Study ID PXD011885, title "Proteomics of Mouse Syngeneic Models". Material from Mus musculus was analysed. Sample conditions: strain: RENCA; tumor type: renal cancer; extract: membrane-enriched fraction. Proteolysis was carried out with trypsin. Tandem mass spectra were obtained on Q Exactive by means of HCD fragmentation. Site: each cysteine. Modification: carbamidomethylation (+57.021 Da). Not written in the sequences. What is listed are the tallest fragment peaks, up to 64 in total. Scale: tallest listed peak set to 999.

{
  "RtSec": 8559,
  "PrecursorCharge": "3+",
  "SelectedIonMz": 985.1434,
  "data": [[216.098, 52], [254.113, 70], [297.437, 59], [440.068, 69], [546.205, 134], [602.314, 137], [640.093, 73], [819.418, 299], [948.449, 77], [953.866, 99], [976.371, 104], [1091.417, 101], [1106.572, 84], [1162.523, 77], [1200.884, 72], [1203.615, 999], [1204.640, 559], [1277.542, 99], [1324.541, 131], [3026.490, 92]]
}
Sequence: SIEELDCSFNEIEALPSSIGQLTNMR (60%) / none of these (40%)
Measured neutral mass: 2952.408 Da
Peak annotations:
ion	m/z
int TN	216.098
y11++	602.314
y7	819.418
y10	1106.572
y11	1203.615
b11	1324.541